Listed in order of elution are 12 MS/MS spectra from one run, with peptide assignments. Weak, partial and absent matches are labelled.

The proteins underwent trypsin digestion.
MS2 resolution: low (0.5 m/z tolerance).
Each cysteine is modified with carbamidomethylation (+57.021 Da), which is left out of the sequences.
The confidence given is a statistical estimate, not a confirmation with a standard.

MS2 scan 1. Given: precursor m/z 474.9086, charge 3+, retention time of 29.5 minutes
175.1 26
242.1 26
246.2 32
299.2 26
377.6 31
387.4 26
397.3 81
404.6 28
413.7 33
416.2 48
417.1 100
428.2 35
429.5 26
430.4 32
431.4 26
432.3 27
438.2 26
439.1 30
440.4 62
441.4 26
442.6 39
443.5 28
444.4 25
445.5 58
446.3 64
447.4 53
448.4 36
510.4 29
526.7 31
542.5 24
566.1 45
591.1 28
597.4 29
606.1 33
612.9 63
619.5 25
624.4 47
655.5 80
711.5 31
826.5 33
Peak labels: y3 (397.3); y11^2 (655.5); y5 (624.4); y7^2 (413.7); y7 (826.5); y9^2 (526.7); y6 (711.5); y4 (510.4); b5 (597.4); b5^2 (299.2)
Possible sequences:
  LKEPEN[Deamidated]SNIYSK - probable, 85%
  LKEPENSN[Deamidated]IYSK - outside chance, 10%
Positional isomers that this scan does not fully resolve.
Modified residues: deamidation on N6; Calculated monoisotopic mass: 1421.7038 Da; Share of listed intensity explained: 27%; Neutral mass: 1421.704 Da

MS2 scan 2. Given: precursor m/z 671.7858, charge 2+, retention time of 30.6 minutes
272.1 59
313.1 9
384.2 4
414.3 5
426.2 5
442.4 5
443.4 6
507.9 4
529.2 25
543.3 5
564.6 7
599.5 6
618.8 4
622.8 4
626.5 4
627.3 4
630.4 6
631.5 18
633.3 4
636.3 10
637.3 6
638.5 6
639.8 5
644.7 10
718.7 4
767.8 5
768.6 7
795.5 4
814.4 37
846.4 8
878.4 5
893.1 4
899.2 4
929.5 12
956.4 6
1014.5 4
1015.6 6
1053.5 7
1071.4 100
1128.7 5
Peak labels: b9 (1071.4); y2 (272.1); y7 (814.4); b4 (529.2); y8 (929.5); b9-H2O (1053.5); y5 (630.4); b8 (956.4); b3 (414.3); b5 (626.5)
Possible sequences:
  [Formyl]-TFHDPSQDDPR - favoured, 65%
  T[Formyl]FHDPSQDDPR - outside chance, 20%
  another sequence or form - outside chance, 15%
Positional isomers that this scan does not fully resolve.
Neutral mass: 1341.557 Da

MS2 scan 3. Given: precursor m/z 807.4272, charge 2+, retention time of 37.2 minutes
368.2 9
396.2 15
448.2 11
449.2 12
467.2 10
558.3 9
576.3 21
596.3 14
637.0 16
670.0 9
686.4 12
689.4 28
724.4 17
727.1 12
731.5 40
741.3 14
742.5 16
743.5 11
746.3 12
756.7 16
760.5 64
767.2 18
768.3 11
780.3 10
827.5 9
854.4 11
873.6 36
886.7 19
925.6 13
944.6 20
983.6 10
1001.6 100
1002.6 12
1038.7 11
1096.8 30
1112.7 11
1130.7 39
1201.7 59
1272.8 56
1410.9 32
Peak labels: none
Possible sequences: not identified
Neutral mass: 1612.840 Da

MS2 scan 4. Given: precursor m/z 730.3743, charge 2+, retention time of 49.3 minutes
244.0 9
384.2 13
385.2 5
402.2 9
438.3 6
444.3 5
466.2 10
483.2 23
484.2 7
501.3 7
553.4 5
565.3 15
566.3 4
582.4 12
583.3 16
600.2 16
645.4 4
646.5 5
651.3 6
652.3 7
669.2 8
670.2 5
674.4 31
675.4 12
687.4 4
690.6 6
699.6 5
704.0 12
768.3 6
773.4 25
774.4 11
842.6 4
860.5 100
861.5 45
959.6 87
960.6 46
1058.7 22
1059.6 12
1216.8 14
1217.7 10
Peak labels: y8 (860.5); y9 (959.6); y9 M+1 (960.6); y8 M+1 (861.5); y6 (674.4); y7 (773.4); b5-H2O (483.2); y10 (1058.7); b6 (600.2); b6-NH3 (583.3); y12 (1216.8); b4-H2O (384.2); y10 M+1 (1059.6); b6-H2O (582.4); y6 M+1 (675.4); y7 M+1 (774.4); y12 M+1 (1217.7); b4 (402.2); b2 (244.0); b5 (501.3); b8-H2O (768.3); y4 (444.3); b7 (687.4); y8-H2O (842.6)
Possible sequences:
  NEGTVVSVS[Formyl]DGIVR - probable, 85%
  another sequence or form - outside chance, 15%
Modified residues: formylation on S9; Calculated monoisotopic mass: 1458.7314 Da; Share of listed intensity explained: 83%; Neutral mass: 1458.734 Da

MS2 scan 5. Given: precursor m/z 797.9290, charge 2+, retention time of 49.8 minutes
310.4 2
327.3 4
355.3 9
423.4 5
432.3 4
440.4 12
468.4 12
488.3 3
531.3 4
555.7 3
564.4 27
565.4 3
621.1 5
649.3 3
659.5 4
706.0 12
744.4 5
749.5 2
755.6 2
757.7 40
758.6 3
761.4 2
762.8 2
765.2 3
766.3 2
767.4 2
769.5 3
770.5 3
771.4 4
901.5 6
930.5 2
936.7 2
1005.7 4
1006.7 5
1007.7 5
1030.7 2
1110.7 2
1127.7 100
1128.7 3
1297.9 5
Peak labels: none
Possible sequences: no peptide assigned
Neutral mass: 1593.843 Da

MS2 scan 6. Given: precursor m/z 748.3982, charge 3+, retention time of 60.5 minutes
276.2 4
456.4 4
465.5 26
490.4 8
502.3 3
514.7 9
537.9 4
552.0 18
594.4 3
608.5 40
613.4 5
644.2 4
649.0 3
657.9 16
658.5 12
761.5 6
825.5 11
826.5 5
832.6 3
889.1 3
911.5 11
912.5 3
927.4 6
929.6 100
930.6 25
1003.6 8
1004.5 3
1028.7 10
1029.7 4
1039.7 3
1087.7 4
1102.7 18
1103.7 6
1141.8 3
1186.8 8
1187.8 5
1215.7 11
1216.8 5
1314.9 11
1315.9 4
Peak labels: y9 (929.6); b11^2 (608.5); y9^2 (465.5); y9 M+1 (930.6); b10 (1102.7); b10^2 (552.0); b12^2 (657.9); b11 (1215.7); y9-H2O (911.5); b12 (1314.9); y10 (1028.7); y10^2 (514.7); b9 (1003.6); b10 M+1 (1103.7); y7 (761.5); b18^2 (927.4); b11 M+1 (1216.8); b12 M+1 (1315.9); y2 (276.2); y10 M+1 (1029.7); y8 (832.6); b9 M+1 (1004.5); y11 (1141.8); b9^2 (502.3); y9-H2O M+1 (912.5); b12-H2O^2 (649.0)
Possible sequences:
  DVFKPGTED[Methyl]VIVPAGTLVDEK - outside chance, 30%
  D[Methyl]VFKPGTEDVIVPAGTLVDEK - outside chance, 25%
  DVFKPGTE[Methyl]DVIVPAGTLVDEK - outside chance, 20%
  DVFK[Methyl]PGTEDVIVPAGTLVDEK - outside chance, 10%
Positional isomers that this scan does not fully resolve.
Neutral mass: 2242.173 Da

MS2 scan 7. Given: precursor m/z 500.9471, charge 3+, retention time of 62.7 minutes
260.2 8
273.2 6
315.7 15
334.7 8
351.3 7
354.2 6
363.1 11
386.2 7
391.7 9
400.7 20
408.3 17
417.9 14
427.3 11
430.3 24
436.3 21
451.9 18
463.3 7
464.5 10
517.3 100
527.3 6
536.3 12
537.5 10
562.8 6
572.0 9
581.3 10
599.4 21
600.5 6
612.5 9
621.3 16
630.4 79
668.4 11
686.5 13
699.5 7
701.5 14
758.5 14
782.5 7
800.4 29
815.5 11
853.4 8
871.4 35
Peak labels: y5 (517.3); y6 (630.4); b9 (871.4); b8 (800.4); y4 (430.3); b9^2 (436.3); b5 (599.4); b8^2 (400.7); y10^2 (451.9); y9^2 (408.3); b13^2 (621.3); y6^2 (315.7); y8 (758.5); y7 (701.5); b6 (686.5); b11^2 (536.3); b9-H2O^2 (427.3); b6-H2O (668.4); y9 (815.5); b5-H2O (581.3); b13-H2O^2 or y6-H2O (612.5); b8-H2O^2 (391.7); b12^2 (572.0); b9-H2O (853.4); y2 (260.2); y7^2 (351.3); b8-H2O (782.5); b12-H2O^2 (562.8); b5 M+1 (600.5); b11-H2O^2 (527.3)
Possible sequences:
  QVD[Methyl]ELSGGAISAVLK - uncertain, 55%
  QVDE[Methyl]LSGGAISAVLK - outside chance, 35%
  another sequence or form - outside chance, 10%
Positional isomers that this scan does not fully resolve.
Neutral mass: 1499.819 Da

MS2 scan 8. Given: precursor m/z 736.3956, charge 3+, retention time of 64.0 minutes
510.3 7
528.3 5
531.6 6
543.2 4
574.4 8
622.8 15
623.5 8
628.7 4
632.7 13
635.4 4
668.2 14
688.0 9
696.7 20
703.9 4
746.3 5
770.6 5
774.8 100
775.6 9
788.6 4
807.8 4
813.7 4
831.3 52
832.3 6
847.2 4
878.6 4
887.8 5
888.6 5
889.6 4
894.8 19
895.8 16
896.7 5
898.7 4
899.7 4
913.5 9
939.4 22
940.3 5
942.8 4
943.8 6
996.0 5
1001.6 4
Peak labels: y15^2 (774.8); y16^2 (831.3); y18^2 (939.4); y13^2 (696.7); y12^2 (632.7); y12-H2O^2 (623.5)
Possible sequences:
  ESLSEIGVQGITVTEVKGFGR via the M+1 peak - probable, 85%
  another sequence or form - outside chance, 15%
Modified residues: none; Calculated monoisotopic mass: 2205.1641 Da; Share of listed intensity explained: 49%; Neutral mass: 2206.165 Da (M+1 peak)

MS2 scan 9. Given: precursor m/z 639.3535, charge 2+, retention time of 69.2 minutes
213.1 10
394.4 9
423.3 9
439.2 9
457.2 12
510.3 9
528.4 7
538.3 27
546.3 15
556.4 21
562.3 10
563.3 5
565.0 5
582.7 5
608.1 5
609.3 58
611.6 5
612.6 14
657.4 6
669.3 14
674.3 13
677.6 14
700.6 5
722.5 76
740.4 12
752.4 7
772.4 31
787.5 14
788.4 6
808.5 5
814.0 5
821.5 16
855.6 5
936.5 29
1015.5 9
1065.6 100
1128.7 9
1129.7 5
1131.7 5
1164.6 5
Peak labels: y9 (1065.6); y6 (722.5); y5 (609.3); y8 (936.5); y4 (538.3); b5 (556.4); y7 (821.5); b6 (669.3); b4 (457.2); b7 (740.4); b2 (213.1); b4-H2O (439.2); y3 (423.3); a5 (528.4); b10 (1131.7); b8 (855.6); y10 (1164.6)
Possible sequences:
  LVQ[Deamidated]DVLADYLK - secure, 99%
Modified residues: deamidation on Q3; Calculated monoisotopic mass: 1276.6915 Da; Share of listed intensity explained: 67%; Neutral mass: 1276.692 Da

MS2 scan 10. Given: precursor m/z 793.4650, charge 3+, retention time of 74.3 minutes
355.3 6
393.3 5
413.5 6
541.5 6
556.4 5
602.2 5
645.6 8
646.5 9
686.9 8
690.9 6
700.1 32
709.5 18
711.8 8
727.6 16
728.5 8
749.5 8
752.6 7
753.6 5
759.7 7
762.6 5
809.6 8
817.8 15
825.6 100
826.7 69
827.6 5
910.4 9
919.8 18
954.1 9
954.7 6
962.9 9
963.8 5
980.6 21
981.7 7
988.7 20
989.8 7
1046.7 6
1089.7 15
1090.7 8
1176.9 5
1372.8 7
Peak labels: y7 (825.6); y12^2 (700.1); b9 (980.6); y8 (988.7); y16^2 (919.8); b6-H2O (709.5); b6 (727.6); y9 (1089.7); y17^2 (962.9); y17-H2O^2 (954.1); y6 (728.5); b12^2 (645.6); y9 M+1 (1090.7); y13^2 (749.5); b13-H2O^2 (686.9); b9 M+1 (981.7); b13-H2O (1372.8); y8 M+1 (989.8); y7^2 (413.5); b3 (355.3); b5 (541.5); y10^2 (602.2); b11 (1176.9)
Possible sequences:
  IIQVSWGPVPVLTYPVD[Methyl]IVIR - favoured, 75%
  IIQVSWGPVPVLTYPVDIVIR[Methyl] - outside chance, 10%
Positional isomers that this scan does not fully resolve.
Neutral mass: 2377.373 Da

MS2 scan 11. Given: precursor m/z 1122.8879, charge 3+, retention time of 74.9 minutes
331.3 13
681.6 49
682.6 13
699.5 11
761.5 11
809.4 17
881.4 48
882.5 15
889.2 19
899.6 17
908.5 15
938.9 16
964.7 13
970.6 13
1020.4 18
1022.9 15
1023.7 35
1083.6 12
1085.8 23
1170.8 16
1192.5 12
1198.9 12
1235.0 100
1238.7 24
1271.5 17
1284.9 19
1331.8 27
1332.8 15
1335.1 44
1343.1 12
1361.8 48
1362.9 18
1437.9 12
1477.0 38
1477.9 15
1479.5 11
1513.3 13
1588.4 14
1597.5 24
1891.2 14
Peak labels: none
Possible sequences: not identified
Neutral mass: 3365.642 Da

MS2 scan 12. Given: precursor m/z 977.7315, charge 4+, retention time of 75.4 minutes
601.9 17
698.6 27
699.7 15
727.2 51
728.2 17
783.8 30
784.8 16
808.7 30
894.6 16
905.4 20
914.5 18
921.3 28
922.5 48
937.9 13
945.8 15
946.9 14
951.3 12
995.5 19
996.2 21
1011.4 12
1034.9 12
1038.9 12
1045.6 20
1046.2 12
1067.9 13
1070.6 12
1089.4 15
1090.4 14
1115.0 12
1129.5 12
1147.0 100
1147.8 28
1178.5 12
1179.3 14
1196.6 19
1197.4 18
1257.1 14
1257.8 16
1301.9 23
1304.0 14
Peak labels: y21^2 (1147.0); y14^2 or b7-H2O (727.2); y15^2 (783.8); b14^2 (808.7); y13^2 (698.6); y19^2 (1045.6); y18^2 (995.5); y22^2 (1196.6); b10^2 (601.9); y20^2 (1089.4); b22^2 (1257.1); y24^2 (1304.0); y11-NH3 (1178.5); b19^2 (1115.0)
Possible sequences:
  DAMNEALRDWVTNVDSTFYLIGTVAGPHPYPAMVR via the M+1 peak - probable, 90%
Modified residues: none; Calculated monoisotopic mass: 3905.8869 Da; Share of listed intensity explained: 46%; Neutral mass: 3906.897 Da (M+1 peak)